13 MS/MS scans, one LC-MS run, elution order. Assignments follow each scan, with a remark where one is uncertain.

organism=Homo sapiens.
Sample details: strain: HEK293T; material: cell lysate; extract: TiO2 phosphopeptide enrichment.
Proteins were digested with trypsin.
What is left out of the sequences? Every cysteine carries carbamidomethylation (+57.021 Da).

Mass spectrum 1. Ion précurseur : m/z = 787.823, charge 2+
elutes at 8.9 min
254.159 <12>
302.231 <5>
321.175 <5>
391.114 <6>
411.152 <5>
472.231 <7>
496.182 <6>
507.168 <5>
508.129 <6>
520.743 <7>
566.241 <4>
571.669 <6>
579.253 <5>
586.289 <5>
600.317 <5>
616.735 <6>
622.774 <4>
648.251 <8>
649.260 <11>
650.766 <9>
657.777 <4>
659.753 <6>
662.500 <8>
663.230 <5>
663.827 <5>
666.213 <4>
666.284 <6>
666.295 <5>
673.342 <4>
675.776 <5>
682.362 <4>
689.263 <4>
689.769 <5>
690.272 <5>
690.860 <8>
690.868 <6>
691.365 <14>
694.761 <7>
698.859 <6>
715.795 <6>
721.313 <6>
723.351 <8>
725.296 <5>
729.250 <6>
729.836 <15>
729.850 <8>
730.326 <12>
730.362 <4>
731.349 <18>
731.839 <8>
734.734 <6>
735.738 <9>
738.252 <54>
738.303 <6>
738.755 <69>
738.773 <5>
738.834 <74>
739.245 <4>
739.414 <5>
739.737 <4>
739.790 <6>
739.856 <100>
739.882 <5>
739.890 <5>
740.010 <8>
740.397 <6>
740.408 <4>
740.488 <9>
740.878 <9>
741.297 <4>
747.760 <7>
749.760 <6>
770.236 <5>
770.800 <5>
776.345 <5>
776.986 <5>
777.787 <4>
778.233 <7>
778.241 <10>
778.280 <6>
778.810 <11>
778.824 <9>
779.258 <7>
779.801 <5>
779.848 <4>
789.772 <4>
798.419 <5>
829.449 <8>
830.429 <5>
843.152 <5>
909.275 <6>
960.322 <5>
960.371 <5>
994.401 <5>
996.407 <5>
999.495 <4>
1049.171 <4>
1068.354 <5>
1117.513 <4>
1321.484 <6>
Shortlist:
- RPSAS(+79.97)S(+79.97)PNNNTAAK [outside chance]
- RPS(+79.97)ASS(+79.97)PNNNTAAK [outside chance]
Too few site-determining ions to place the modification firmly.
Observed mass: 1573.631 Da
Explained peaks (first sequence): 738.834: p-98^2+, 254.159: b2, 778.810: p-18^2+, 648.251: b6-98, 1321.484: y12, 996.407: y9, 600.317: y6-18

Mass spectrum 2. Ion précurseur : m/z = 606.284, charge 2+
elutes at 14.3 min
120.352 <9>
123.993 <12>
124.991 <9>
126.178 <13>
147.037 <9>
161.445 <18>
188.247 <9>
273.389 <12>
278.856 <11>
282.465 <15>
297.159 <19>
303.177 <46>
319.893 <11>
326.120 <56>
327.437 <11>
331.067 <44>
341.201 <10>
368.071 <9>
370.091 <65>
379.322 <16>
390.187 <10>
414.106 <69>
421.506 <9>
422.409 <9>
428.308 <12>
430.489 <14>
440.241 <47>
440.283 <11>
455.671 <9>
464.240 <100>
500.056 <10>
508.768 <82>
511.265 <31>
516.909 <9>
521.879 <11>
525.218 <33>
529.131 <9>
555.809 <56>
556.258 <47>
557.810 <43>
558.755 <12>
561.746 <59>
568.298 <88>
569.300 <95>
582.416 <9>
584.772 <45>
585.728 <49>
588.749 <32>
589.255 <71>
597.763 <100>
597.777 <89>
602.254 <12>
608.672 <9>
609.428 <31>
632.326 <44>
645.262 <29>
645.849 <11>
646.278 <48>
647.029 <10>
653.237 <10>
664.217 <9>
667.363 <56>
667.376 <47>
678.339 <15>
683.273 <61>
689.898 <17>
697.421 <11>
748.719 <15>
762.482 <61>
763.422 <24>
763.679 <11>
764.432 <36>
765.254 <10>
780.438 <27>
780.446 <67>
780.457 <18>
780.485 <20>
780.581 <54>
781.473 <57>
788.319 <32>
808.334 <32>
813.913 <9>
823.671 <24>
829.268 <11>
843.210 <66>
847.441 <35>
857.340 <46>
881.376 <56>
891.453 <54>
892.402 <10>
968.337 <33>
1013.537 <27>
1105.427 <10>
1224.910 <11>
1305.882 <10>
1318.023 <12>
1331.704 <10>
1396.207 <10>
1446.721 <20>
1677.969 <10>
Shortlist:
- T(+79.97)SYLVQHQR [uncertain]
- TSY(+79.97)LVQHQR [outside chance]
- TS(+79.97)YLVQHQR [outside chance]
Too few site-determining ions to place the modification firmly.
Protein's organism: Homo sapiens; Observed mass: 1210.553 Da
Explained peaks (first sequence): 597.763: p-17^2+, 568.298: y4, 414.106: b3-18, 780.446: y6, 667.363: y5, 303.177: y2, 763.422: y6-17

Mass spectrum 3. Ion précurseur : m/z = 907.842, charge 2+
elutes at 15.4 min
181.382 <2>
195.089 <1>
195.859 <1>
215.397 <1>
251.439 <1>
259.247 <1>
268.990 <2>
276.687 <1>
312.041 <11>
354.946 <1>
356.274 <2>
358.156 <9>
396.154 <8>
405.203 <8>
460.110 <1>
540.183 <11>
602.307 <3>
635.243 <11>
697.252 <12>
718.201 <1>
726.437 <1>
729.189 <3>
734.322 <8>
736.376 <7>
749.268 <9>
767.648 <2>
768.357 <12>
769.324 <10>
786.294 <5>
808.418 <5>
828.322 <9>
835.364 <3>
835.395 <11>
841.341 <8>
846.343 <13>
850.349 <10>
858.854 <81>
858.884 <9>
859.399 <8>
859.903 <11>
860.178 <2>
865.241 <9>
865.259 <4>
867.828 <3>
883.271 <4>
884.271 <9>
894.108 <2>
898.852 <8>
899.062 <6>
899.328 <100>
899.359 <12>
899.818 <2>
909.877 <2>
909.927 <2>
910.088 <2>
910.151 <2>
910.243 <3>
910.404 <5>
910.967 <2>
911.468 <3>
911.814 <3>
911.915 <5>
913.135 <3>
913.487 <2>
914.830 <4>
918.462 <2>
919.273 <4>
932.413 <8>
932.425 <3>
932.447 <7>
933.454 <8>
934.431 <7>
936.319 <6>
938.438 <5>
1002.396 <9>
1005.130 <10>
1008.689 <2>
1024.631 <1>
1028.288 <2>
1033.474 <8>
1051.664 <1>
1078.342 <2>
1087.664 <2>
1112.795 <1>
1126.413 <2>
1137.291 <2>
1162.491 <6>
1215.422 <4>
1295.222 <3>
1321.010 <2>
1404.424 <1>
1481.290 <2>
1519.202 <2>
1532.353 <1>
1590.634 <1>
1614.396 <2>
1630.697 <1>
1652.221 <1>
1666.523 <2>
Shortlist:
- CTSHS(+79.97)ETPTVDDEEK [probable]
- CTS(+79.97)HSETPTVDDEEK [outside chance]
Too few site-determining ions to place the modification firmly.
Cleavages seen: 7 of 14; Protein's organism: Homo sapiens; Observed mass: 1813.669 Da
Explained peaks (first sequence): 899.328: p-17^2+, 858.854: p-98^2+, 899.359: p-18^2+ isotope, 635.243: y5, 405.203: y3, 898.852: p-18^2+, 734.322: y6, 1033.474: y9, 1162.491: y10, 883.271: b7, 865.259: b7-18, 835.364: y7, 932.425: y8

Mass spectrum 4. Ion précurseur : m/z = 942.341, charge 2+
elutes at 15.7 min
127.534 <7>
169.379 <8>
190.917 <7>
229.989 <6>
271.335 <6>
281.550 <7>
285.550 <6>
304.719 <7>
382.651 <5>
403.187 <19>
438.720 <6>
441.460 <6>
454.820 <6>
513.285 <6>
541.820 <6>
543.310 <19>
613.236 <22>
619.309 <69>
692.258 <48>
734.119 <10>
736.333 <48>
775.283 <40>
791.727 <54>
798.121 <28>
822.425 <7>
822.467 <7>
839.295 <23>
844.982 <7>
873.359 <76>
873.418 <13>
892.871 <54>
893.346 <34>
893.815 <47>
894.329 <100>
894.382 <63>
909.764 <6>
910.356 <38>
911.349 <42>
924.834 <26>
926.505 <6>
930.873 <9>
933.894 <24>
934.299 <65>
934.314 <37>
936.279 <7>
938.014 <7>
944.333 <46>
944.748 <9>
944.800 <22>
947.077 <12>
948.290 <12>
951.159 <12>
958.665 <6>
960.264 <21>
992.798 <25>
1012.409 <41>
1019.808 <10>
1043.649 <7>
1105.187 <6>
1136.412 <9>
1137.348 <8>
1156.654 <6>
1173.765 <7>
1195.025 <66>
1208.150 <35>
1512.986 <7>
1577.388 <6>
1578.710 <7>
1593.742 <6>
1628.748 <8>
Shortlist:
- MGGGGAM(+15.99)NM(+15.99)GDPYGS(+79.97)GGQK [uncertain]
Observed mass: 1882.667 Da
Explained peaks: 873.359: y8, 692.258: b8, 775.283: b9-64, 893.346: p-98^2+, 839.295: b9, 613.236: y6

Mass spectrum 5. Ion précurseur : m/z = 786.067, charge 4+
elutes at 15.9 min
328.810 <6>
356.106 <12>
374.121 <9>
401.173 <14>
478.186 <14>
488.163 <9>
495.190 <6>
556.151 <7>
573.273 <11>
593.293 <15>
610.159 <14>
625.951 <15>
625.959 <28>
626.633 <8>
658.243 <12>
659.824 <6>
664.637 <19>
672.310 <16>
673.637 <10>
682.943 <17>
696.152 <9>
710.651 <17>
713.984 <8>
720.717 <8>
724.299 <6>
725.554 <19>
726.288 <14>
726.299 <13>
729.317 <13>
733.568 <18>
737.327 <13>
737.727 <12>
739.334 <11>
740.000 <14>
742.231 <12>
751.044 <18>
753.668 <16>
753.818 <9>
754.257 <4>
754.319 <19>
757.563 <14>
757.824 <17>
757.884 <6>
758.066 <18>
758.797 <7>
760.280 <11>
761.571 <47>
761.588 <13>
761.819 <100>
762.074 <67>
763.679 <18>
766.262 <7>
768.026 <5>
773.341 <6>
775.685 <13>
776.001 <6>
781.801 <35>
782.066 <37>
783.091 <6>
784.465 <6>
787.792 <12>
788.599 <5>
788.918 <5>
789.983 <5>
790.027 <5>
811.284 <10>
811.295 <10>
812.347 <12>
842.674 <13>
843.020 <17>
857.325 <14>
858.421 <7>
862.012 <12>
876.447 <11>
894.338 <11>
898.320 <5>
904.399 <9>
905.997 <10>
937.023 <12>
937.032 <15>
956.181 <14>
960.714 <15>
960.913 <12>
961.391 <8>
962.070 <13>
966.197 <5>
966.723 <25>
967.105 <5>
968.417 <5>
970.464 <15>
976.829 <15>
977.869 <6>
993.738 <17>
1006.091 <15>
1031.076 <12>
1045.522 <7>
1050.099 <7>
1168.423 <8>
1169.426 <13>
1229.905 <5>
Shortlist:
- NEEDEGHSNSS(+79.97)PRHS(+79.97)EAATAQREEWK [uncertain]
- NEEDEGHSNS(+79.97)S(+79.97)PRHSEAATAQREEWK [outside chance]
- NEEDEGHSNS(+79.97)SPRHS(+79.97)EAATAQREEWK [outside chance]
- NEEDEGHS(+79.97)NSS(+79.97)PRHSEAATAQREEWK [outside chance]
Too few site-determining ions to place the modification firmly.
Observed mass: 3140.239 Da
Explained peaks (first sequence): 761.819: p-98^4+ isotope, 762.074: p-98^4+ 2nd isotope, 761.571: p-98^4+, 781.801: p-17^4+, 966.723: y24^3+, 625.951: y15^3+, 976.829: b16^2+, 356.106: b3-17, 937.023: b24^3+, 573.273: y4-18, 760.280: b13^2+, 811.284: b7, 488.163: b4, 1168.423: b11-98, 659.824: y11^2+, 898.320: b8

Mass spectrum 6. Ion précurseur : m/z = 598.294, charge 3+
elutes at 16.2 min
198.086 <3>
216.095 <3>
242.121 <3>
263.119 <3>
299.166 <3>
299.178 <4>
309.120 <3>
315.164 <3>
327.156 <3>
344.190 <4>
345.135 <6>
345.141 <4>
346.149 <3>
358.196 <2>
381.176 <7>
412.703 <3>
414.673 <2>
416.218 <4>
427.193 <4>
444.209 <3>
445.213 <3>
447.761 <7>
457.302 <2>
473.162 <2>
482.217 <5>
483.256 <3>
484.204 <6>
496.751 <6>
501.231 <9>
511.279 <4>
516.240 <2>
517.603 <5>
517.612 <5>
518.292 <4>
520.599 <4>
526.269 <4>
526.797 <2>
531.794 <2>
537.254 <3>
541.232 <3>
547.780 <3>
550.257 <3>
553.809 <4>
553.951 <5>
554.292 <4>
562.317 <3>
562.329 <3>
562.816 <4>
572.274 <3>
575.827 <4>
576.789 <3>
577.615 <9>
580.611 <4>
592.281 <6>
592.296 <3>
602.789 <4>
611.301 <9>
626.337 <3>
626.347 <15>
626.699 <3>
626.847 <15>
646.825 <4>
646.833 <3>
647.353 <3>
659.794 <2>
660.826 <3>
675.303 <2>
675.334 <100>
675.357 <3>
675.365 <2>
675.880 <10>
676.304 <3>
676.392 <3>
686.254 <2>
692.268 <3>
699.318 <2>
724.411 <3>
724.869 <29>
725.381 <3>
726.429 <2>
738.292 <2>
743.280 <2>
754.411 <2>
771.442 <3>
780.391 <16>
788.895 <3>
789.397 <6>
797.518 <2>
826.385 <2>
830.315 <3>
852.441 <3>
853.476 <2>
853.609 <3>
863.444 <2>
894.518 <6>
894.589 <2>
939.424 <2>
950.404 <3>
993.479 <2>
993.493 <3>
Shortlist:
- IDSQGKHEIAAEHSDR [uncertain]
Observed mass: 1791.860 Da
Explained peaks: 675.334: y12^2+, 501.231: b5, 484.204: b5-17, 592.281: p-18^3+, 646.825: y11^2+, 315.164: b6^2+, 444.209: b4

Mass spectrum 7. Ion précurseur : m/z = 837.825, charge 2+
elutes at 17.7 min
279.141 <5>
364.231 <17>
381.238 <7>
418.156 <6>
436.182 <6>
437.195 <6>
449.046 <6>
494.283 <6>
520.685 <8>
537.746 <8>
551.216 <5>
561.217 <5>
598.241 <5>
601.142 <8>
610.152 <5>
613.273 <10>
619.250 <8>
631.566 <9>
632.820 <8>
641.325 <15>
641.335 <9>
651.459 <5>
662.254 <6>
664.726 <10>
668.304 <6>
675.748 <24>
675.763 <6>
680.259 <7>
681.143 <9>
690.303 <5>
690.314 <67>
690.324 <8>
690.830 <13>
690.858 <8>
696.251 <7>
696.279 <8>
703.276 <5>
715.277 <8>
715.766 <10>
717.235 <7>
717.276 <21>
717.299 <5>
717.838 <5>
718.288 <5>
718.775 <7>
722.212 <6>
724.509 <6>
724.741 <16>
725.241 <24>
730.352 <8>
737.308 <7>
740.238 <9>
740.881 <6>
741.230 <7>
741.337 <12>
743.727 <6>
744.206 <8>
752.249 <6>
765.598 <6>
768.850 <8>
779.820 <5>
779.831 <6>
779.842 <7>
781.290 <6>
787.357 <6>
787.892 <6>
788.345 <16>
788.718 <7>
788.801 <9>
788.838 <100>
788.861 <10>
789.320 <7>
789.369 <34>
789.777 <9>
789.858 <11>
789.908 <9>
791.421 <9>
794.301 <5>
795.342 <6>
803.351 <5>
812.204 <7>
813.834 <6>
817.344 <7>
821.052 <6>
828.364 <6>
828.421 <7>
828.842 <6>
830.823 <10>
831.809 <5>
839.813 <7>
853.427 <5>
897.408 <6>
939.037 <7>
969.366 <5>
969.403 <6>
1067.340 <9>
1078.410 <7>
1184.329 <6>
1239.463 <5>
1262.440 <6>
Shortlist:
- IIHEDGYS(+79.97)EDECK [probable]
Cleavages seen: 7 of 12; Protein's organism: Homo sapiens; Observed mass: 1673.635 Da
Explained peaks: 788.838: p-98^2+, 725.241: y11^2+ isotope, 675.748: b11-18^2+, 364.231: b3, 724.741: y11^2+, 1067.340: y8, 680.259: y5, 436.182: y3, 781.290: y12^2+, 662.254: y5-18, 897.408: b8-98, 551.216: y4, 969.366: y8-98, 1239.463: b10

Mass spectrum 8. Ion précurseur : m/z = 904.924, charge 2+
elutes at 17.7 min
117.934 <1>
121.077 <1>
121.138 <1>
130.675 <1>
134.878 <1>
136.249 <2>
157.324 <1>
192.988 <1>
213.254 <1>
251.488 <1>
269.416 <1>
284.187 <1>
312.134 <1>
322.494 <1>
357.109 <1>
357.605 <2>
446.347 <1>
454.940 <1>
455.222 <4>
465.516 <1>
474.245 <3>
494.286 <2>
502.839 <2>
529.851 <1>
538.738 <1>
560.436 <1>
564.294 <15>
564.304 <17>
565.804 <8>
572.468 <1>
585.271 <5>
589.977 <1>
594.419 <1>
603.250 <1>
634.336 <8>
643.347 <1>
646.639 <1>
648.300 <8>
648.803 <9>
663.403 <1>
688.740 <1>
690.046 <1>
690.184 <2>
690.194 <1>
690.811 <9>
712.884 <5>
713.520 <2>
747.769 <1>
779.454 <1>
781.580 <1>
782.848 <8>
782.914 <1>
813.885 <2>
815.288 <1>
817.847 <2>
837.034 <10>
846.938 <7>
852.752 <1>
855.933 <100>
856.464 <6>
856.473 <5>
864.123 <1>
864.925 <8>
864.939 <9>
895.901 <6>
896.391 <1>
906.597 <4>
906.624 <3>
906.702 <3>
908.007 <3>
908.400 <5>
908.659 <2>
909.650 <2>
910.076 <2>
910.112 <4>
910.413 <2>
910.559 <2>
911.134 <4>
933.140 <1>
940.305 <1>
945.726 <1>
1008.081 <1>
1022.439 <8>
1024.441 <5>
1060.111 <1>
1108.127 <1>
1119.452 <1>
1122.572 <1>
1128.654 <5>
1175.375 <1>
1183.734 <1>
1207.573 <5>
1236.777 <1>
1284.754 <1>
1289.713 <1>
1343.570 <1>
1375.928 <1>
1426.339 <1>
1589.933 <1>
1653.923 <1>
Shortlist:
- LNSEAS(+79.97)PSREAINGQR [probable]
Cleavages seen: 4 of 15; Protein's organism: Homo sapiens; Observed mass: 1807.833 Da
Explained peaks: 855.933: p-98^2+, 564.304: y10^2+, 782.848: y14-17^2+, 634.336: y12-98^2+, 1022.439: b9, 895.901: p-18^2+, 474.245: y4, 817.847: b15^2+, 896.391: p-17^2+, 603.250: b11-17^2+

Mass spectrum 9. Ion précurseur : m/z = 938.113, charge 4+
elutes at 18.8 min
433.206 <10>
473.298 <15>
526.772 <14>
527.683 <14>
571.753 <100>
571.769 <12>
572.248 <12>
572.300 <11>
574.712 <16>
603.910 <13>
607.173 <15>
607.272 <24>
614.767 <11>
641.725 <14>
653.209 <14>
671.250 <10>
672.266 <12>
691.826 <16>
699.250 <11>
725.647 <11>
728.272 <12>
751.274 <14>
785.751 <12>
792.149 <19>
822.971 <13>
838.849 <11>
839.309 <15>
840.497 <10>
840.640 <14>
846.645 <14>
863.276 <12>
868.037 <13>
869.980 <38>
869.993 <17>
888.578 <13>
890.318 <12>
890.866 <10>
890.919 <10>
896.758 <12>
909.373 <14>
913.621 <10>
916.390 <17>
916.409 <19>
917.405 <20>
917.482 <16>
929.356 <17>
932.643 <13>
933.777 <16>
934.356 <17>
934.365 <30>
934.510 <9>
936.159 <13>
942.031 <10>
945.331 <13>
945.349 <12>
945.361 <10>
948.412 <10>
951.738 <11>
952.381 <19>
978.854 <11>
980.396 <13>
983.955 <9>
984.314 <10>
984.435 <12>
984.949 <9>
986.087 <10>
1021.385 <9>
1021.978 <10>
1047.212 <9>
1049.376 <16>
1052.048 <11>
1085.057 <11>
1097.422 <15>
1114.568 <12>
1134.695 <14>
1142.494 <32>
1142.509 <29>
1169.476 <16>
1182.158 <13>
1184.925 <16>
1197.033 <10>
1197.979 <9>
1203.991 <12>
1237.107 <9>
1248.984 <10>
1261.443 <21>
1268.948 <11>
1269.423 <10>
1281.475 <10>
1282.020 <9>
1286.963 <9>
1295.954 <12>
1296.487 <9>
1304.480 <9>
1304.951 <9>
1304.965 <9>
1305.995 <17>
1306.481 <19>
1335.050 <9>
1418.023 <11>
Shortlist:
- QRS(+79.97)DDES(+79.97)PSTSSGSSDADQRDPAAPEPEEQEER [outside chance]
- QRSDDES(+79.97)PSTSSGSS(+79.97)DADQRDPAAPEPEEQEER [outside chance]
- QRSDDES(+79.97)PSTSSGS(+79.97)SDADQRDPAAPEPEEQEER [outside chance]
- QRSDDES(+79.97)PSTSS(+79.97)GSSDADQRDPAAPEPEEQEER [outside chance]
Too few site-determining ions to place the modification firmly.
Observed mass: 3748.423 Da
Explained peaks (first sequence): 571.753: y9^2+, 1142.494: y9, 607.272: y10^2+, 917.405: y7 isotope, 916.409: y7, 869.993: b24^3+, 1184.925: b21^2+, 980.396: y27^3+, 945.349: b26^3+, 1295.954: b24-17^2+, 1268.948: b23^2+, 948.412: y16^2+, 433.206: y3, 913.621: p-98^4+, 890.919: y15^2+, 983.955: y17^2+, 1304.480: b24^2+

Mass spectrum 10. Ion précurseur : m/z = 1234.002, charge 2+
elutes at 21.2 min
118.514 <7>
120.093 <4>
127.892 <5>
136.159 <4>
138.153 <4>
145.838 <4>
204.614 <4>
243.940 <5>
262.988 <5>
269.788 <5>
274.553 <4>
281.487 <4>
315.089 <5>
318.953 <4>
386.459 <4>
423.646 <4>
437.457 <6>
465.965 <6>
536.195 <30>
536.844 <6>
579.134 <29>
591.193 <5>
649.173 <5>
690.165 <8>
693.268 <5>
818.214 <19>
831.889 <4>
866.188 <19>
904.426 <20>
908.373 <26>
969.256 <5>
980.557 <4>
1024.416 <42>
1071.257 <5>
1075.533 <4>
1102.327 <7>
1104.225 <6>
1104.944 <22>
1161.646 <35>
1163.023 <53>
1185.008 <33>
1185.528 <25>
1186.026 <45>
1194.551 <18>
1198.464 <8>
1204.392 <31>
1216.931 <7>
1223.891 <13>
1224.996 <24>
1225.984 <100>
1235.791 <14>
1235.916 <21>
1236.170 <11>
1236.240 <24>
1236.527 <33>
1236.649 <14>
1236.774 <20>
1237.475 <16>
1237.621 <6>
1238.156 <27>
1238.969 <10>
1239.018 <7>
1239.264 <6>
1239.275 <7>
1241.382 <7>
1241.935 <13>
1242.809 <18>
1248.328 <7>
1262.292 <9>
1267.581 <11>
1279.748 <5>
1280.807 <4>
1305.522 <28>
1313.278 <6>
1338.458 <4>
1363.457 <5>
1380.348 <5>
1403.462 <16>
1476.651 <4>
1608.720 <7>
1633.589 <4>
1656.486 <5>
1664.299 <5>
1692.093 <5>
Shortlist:
- YQEDS(+79.97)DPERSDYEEQQLQK [uncertain]
- YQEDSDPERSDY(+79.97)EEQQLQK [outside chance]
Too few site-determining ions to place the modification firmly.
Observed mass: 2465.989 Da
Explained peaks (first sequence): 1185.008: p-98^2+, 536.195: b4, 1224.996: p-18^2+, 818.214: b6, 1267.581: y10

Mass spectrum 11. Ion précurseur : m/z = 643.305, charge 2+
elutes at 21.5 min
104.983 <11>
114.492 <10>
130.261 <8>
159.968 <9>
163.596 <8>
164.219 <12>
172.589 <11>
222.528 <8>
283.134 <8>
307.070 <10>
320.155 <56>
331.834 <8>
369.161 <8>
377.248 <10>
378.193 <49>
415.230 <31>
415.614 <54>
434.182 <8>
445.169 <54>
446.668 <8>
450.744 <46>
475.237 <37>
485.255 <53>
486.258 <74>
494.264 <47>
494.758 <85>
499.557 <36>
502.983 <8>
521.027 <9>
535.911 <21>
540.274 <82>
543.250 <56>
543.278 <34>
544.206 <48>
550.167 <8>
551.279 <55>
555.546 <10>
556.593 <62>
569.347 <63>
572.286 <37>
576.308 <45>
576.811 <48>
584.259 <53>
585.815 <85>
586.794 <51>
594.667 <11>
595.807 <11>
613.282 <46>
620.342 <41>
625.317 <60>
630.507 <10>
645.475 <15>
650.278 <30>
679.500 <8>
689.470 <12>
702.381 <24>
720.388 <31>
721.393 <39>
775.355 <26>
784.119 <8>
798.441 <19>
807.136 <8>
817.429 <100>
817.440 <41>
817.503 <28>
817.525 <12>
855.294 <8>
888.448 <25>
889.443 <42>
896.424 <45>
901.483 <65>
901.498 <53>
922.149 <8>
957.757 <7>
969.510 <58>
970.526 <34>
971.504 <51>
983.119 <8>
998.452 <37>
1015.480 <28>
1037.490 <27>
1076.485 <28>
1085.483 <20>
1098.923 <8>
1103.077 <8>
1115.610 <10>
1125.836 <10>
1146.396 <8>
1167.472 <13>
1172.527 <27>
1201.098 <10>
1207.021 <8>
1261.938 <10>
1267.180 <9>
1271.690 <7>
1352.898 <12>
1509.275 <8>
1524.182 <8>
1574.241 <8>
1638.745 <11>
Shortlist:
- ISST(+79.97)PTTETIR [probable]
Cleavages seen: 5 of 10; Protein's organism: Homo sapiens; Observed mass: 1284.595 Da
Explained peaks: 543.250: y9^2+, 494.264: y9-98^2+, 450.744: y8-98^2+, 817.440: y7, 998.452: y8, 720.388: y6, 1172.527: y10, 702.381: y6-18, 1085.483: y9

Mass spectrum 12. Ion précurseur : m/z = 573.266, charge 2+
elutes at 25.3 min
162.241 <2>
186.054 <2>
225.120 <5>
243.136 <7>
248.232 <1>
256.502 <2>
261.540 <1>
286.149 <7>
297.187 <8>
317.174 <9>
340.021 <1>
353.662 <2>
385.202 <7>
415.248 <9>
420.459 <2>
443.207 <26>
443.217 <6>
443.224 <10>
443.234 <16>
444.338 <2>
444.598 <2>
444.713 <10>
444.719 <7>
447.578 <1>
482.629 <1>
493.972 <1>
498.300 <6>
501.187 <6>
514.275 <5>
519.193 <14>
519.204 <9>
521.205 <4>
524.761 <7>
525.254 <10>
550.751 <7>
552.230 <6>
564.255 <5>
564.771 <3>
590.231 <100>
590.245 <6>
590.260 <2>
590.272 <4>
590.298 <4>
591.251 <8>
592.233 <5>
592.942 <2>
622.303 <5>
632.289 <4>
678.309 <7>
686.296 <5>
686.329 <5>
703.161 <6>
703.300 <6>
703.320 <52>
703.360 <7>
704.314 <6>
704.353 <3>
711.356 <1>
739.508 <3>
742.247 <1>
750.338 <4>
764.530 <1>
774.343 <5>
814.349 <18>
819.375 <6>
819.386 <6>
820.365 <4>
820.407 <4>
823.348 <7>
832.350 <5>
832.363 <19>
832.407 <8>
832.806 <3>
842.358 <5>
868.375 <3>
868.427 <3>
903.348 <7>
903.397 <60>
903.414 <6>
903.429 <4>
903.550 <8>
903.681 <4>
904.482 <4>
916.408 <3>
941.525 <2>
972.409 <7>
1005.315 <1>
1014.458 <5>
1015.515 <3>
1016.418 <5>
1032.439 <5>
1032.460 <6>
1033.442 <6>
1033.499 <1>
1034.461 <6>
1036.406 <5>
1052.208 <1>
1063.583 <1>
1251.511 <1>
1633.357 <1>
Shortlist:
- LEAEIATY(+79.97)R [secure]
Cleavages seen: 6 of 8; Protein's organism: Homo sapiens; Observed mass: 1144.517 Da
Explained peaks: 590.231: y4, 903.397: y7, 703.320: y5, 832.363: y6, 814.349: y6-18, 519.193: y3, 243.136: b2, 1033.442: y8 isotope, 443.217: b4, 501.187: y3-18, 686.296: y5-17, 564.255: p-18^2+, 225.120: b2-18, 1032.439: y8

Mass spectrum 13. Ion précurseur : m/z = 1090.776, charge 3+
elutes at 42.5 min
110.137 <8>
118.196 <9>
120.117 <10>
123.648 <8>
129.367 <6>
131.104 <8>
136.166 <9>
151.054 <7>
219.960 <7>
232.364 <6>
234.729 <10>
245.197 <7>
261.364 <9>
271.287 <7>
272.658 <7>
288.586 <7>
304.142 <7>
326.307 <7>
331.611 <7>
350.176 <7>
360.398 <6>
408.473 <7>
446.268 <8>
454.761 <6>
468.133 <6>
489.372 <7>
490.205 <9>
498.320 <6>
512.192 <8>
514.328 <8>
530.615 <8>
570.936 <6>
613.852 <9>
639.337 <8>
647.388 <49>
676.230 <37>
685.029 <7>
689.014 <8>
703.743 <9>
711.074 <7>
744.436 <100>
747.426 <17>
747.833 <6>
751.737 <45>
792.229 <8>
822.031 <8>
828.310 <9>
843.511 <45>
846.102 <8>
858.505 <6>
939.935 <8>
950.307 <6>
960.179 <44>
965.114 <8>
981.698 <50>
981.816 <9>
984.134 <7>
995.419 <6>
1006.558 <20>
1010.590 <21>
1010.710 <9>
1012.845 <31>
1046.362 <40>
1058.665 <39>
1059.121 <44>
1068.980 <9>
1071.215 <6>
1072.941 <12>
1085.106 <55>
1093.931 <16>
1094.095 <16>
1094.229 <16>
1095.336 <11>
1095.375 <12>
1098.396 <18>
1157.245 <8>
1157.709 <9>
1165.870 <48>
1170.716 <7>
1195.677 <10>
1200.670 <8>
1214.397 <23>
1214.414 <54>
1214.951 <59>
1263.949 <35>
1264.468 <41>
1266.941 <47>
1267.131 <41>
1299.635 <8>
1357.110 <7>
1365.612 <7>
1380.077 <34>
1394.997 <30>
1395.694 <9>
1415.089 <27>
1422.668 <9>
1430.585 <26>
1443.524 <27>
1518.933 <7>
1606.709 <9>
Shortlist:
- T(+79.97)DEVPAGGSRS(+79.97)EAEDEDDEDYVPYVPLR [outside chance]
- T(+79.97)DEVPAGGS(+79.97)RSEAEDEDDEDYVPYVPLR [outside chance]
- TDEVPAGGS(+79.97)RS(+79.97)EAEDEDDEDYVPYVPLR [outside chance]
Too few site-determining ions to place the modification firmly.
Observed mass: 3269.306 Da
Explained peaks (first sequence): 744.436: y6, 1214.951: b22-98^2+, 1085.106: p-17^3+, 647.388: y5, 843.511: y7, 1263.949: b22^2+, 1443.524: b25^2+, 1214.397: b21^2+, 1006.558: y8